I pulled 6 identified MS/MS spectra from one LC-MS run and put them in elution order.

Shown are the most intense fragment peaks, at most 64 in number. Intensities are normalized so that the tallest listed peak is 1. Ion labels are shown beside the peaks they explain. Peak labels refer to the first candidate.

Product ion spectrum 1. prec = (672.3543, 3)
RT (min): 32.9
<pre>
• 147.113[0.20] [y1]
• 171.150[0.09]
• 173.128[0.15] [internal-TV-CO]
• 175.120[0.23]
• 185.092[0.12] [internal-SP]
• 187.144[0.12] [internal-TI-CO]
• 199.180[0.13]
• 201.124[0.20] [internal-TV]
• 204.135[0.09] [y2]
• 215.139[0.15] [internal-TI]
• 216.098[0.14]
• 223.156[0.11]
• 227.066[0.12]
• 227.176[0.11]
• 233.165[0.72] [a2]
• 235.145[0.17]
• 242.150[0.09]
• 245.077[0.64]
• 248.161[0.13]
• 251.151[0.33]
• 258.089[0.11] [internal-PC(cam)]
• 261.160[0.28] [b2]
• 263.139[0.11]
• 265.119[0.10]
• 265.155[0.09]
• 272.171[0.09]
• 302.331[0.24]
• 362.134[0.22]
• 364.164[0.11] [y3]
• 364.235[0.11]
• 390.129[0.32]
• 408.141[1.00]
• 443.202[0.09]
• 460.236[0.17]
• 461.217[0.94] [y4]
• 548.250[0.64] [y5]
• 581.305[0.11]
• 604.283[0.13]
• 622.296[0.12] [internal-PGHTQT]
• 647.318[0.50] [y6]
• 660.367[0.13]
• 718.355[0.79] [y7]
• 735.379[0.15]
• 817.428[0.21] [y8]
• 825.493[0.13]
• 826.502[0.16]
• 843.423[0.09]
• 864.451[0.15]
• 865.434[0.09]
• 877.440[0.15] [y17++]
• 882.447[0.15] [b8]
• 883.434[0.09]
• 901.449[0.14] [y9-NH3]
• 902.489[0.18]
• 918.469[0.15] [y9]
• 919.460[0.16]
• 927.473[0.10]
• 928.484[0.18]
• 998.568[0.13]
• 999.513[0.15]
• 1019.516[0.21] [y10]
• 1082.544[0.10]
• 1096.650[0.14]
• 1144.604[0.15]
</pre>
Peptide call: IFPGHTQTITTVAVSPC(cam)GK as its M+1 isotope (confidence 99%)
Precursor neutral mass: 2014.041 Da (M+1 peak)

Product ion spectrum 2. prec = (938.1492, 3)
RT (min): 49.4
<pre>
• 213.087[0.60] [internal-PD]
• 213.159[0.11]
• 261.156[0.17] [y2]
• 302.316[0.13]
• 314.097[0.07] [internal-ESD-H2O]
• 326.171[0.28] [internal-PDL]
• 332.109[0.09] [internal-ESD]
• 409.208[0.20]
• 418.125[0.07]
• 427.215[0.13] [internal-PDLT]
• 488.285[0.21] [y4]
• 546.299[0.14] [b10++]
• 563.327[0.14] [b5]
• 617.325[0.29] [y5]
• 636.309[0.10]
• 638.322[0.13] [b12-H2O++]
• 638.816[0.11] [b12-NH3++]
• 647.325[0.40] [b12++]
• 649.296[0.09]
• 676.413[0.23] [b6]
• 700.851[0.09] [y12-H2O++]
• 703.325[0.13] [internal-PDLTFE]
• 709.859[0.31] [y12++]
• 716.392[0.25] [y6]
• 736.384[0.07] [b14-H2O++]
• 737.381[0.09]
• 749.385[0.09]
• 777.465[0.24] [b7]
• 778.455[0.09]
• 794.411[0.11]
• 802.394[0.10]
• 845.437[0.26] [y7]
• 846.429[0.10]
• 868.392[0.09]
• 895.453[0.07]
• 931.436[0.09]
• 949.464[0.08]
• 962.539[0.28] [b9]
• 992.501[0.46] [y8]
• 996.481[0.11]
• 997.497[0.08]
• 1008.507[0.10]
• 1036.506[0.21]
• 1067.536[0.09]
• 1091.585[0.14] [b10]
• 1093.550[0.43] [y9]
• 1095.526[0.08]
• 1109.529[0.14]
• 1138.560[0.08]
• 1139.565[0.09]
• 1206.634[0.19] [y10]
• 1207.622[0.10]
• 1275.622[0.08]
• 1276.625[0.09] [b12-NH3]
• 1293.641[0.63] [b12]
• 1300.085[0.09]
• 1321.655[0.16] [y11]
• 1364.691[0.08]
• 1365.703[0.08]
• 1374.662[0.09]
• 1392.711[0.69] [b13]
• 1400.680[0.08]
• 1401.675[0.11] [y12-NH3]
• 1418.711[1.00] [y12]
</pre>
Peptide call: LALQHLTGQESDVPDLTFEVENLNK as its M+2 isotope (confidence 99%)
Precursor neutral mass: 2811.426 Da (M+2 peak)

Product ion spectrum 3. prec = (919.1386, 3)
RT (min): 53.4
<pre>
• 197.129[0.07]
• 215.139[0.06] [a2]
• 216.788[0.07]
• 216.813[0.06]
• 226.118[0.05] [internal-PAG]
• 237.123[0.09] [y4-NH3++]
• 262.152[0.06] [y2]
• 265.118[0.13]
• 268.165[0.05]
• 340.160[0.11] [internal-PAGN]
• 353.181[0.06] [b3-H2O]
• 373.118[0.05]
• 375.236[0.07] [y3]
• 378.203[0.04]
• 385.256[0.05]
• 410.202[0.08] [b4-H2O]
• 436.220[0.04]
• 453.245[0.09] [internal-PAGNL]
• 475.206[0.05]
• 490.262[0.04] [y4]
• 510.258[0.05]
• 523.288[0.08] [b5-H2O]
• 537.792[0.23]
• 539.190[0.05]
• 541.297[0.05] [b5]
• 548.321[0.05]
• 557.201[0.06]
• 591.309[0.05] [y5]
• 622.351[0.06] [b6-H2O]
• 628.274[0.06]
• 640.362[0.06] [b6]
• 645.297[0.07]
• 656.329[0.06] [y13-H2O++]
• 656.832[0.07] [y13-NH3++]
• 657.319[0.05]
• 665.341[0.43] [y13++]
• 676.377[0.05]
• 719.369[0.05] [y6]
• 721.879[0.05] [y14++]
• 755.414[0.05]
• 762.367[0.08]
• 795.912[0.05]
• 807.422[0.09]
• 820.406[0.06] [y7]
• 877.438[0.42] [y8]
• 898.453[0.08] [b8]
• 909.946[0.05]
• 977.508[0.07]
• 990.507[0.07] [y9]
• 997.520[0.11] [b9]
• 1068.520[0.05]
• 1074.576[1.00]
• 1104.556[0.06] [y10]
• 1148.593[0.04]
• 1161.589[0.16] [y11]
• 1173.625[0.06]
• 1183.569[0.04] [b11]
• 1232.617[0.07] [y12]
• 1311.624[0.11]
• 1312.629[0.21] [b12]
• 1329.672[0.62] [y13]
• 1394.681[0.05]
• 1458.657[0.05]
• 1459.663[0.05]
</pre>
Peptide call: ELQGLVEEVEGEIPAGNLGTQTDISR as its M+1 isotope (confidence 90%)
Precursor neutral mass: 2754.394 Da (M+1 peak)

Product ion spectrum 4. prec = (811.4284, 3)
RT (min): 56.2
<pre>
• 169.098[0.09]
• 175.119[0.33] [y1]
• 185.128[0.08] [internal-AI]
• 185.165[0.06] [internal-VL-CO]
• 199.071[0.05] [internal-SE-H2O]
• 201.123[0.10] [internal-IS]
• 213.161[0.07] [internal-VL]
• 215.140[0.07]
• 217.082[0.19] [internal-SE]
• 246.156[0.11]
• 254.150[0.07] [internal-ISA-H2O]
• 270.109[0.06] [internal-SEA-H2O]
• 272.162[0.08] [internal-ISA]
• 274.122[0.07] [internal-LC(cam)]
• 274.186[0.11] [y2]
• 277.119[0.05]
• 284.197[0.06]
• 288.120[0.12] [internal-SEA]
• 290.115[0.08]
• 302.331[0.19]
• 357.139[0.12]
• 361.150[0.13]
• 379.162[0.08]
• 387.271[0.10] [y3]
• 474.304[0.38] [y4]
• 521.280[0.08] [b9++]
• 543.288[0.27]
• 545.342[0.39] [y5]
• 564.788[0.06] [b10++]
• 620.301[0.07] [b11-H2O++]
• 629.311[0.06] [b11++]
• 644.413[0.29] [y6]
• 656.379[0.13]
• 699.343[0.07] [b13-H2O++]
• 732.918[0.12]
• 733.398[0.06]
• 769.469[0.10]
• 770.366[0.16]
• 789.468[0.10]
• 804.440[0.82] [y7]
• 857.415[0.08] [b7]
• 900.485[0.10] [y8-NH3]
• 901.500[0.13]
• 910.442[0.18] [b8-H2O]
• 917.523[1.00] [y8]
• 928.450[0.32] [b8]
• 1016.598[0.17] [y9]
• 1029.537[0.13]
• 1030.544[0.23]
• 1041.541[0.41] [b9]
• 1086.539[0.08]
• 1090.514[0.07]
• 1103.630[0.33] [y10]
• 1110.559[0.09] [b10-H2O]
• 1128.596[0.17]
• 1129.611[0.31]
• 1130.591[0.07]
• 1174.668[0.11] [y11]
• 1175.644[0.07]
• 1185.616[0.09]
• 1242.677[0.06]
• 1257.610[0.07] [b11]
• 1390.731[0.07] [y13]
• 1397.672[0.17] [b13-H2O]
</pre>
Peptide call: YLHENISAISEASVLC(cam)VASLVR as its M+1 isotope (confidence 99%)
Precursor neutral mass: 2431.263 Da (M+1 peak)

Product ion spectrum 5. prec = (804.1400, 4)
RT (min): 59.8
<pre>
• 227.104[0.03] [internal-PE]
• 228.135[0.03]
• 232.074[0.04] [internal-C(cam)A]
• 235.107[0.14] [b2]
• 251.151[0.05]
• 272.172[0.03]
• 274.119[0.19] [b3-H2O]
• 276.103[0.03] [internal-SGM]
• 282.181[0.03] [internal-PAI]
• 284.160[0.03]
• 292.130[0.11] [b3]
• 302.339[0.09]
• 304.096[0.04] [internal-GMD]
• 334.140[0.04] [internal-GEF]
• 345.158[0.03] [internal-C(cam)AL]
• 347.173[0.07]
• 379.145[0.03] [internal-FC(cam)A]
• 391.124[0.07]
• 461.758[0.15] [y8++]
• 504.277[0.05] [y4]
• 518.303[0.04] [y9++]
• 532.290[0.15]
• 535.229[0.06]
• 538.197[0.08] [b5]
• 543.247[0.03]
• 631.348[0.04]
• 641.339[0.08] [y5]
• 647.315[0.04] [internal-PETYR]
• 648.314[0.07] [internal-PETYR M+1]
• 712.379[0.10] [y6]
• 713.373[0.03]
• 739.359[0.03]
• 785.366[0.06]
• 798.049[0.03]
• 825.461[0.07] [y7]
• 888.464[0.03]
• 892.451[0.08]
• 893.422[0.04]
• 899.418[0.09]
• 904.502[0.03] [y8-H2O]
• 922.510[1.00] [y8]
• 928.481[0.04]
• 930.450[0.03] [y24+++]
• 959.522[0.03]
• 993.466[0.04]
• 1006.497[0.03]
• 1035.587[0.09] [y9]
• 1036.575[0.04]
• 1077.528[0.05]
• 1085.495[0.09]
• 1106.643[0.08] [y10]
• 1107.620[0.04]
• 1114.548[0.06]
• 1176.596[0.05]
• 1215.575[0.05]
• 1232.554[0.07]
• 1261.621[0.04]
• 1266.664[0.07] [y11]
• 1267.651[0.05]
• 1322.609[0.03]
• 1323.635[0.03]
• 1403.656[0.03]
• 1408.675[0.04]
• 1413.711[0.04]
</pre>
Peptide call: FSGMDPETYRPAIGEFFC(cam)ALPIAHTIDR as its M+2 isotope (confidence 90%)
Precursor neutral mass: 3212.531 Da (M+2 peak)

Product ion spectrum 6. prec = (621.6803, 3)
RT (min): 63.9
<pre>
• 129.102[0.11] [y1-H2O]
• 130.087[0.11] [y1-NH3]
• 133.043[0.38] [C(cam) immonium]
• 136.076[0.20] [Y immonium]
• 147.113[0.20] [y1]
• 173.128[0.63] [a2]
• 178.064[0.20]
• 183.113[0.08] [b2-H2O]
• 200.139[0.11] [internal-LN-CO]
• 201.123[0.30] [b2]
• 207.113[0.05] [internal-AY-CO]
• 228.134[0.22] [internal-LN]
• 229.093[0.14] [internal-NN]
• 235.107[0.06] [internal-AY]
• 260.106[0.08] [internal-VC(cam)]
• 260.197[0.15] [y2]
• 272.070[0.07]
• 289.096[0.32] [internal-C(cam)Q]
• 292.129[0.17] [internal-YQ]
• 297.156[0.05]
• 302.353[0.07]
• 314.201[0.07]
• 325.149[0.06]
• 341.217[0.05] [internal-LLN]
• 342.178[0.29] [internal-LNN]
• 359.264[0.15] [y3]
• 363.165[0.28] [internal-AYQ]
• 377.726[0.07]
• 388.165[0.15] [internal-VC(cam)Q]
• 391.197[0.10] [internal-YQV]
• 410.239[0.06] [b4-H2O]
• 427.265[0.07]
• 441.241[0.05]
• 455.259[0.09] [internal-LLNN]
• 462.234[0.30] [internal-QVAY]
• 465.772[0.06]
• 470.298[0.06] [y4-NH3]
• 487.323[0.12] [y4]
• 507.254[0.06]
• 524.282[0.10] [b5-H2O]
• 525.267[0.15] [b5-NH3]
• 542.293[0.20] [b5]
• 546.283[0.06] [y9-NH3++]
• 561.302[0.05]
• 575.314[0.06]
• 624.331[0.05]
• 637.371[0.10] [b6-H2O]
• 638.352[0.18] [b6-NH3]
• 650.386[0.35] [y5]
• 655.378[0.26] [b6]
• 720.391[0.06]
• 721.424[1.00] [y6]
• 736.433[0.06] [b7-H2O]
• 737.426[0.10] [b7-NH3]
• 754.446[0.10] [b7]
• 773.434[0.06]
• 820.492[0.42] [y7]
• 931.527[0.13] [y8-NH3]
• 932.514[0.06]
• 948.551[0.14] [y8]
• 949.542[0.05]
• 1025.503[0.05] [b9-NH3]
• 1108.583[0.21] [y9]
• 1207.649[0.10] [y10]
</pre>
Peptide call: SLLNNIVC(cam)QVAYQVIK as its M+1 isotope (confidence 99%)
Precursor neutral mass: 1862.019 Da (M+1 peak)

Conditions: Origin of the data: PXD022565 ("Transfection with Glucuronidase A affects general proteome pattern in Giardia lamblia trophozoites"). The biological material was derived from Giardia duodenalis assemblage B. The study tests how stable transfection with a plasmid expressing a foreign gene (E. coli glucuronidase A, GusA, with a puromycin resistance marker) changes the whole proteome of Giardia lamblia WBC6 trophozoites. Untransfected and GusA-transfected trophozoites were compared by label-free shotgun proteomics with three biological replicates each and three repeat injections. Experimental condition: strain: WBC6; material: trophozoites; genotype: wild type (untransfected); medium: modified TYI-S-33. Digestion protease: trypsin. Fragment spectra were generated by HCD and measured on Q Exactive HF.